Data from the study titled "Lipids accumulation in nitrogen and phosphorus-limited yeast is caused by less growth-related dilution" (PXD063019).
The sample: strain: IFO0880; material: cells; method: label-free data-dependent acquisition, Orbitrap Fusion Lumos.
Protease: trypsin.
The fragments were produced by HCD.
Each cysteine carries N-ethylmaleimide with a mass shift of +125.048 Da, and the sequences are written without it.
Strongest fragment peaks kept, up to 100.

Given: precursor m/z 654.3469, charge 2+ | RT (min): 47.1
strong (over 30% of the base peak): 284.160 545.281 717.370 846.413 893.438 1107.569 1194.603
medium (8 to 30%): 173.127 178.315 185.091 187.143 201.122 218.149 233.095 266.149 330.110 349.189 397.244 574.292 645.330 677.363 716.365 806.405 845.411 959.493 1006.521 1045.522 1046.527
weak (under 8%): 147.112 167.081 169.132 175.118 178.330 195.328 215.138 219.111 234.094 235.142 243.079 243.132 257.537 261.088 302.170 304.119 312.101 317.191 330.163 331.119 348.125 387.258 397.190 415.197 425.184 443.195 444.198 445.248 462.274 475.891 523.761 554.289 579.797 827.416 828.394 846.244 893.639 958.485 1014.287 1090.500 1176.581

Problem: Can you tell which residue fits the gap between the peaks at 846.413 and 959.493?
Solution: For a gap of 113.080, the match is leucine or isoleucine (L/I), with residue mass 113.084.

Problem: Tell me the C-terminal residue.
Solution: Residue: lysine (K).

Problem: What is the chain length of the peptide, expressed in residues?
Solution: The peptide has 12 residues.

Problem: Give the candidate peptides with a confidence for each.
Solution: ISTLSESQIMAK, 99%

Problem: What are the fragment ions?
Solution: y1 147.112; y2 218.149; y3 349.189; y4 462.274; y6 677.363; y7 806.405; y8 893.438; y9 1006.521; y10 1107.569; y10++ 554.289; y11 1194.603; b2 201.122; b3 302.170; b8 846.413; b9 959.493; y4-NH3 445.248; y10-H2O++ 545.281; y11-H2O 1176.581; b3-H2O 284.160; b4-H2O 397.244; a2 173.127; internal-TL-CO 187.143; internal-TL 215.138; internal-LSE 330.163
Another precursor seems to contribute: EMSLEAAEQAAR (2+), giving y1 175.118; b2 261.088; y3 317.191; y5 574.292; y6 645.330; y7 716.365; y8 845.411; y10 1045.522